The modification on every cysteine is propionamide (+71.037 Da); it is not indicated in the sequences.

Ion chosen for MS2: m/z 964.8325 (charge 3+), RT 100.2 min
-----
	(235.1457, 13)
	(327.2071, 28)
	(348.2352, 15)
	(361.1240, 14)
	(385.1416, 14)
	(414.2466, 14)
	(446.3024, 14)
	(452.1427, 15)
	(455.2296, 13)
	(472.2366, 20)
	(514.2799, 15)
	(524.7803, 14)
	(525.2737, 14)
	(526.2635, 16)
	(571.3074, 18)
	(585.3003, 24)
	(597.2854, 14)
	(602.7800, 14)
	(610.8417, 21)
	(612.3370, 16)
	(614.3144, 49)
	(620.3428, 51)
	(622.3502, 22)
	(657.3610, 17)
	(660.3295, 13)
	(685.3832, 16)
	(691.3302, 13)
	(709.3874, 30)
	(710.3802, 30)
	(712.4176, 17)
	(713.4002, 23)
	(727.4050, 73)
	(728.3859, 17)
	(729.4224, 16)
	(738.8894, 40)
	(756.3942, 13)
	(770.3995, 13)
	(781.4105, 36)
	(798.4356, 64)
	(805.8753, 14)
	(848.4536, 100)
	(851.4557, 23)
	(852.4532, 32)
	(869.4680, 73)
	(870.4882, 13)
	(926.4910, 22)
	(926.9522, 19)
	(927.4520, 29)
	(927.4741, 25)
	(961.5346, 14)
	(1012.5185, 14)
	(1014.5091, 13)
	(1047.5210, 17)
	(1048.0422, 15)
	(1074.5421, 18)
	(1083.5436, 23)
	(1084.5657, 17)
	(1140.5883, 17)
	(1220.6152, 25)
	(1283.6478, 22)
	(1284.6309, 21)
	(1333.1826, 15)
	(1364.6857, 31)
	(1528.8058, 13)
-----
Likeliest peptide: NLVSEAIAAGIFNDLGSGSN(+0.98)IDLCVISK (confidence 95%)
Modifications: deamidation on N20
Chemical formula: C125H206N32O44S
Calculated monoisotopic mass: 2891.4586 Da
Protein match: Proteasome subunit beta type-7 (PSMB7, Q99436)
Position in protein: 196-223
Taxon: Homo sapiens
Observed mass: 2891.476 Da
Order not shown by the fragments: N1-L2, S4-A6, F12-L15, G16-S17, G18-N20, D22-L23, V25-K28
Labelled peaks: 848.4536 (y7), 727.4050 (b7), 869.4680 (b9), 798.4356 (b8), 620.3428 (y5), 614.3144 (b6), 781.4105 (b8-NH3), 852.4532 (b9-NH3), 1364.6857 (y13), 709.3874 (b7-H2O), 710.3802 (b7-NH3), 927.4520 (y17 2+), 327.2071 (b3), 1220.6152 (y11), 1083.5436 (y21 2+), 851.4557 (b9-H2O), 926.4910 (b10), 1283.6478 (y25 2+), 1074.5421 (y21-H2O 2+), 1333.1826 (y26 2+), 1048.0422 (y20 2+), 1012.5185 (y19 2+), 446.3024 (y4), 961.5346 (y8), 525.2737 (b5-H2O), 597.2854 (b6-NH3), 1528.8058 (b15)

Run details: Species sampled: Homo sapiens. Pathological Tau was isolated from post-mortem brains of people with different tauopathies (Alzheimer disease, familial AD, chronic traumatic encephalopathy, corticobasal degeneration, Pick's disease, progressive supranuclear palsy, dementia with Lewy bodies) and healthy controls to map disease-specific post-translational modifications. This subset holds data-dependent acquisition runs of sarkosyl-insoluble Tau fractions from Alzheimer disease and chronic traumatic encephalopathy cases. The sample: material: cerebral cortex; clinical group: chronic traumatic encephalopathy; extract: sarkosyl-insoluble fraction. Enzyme: trypsin. Mass spectrometer: timsTOF Pro.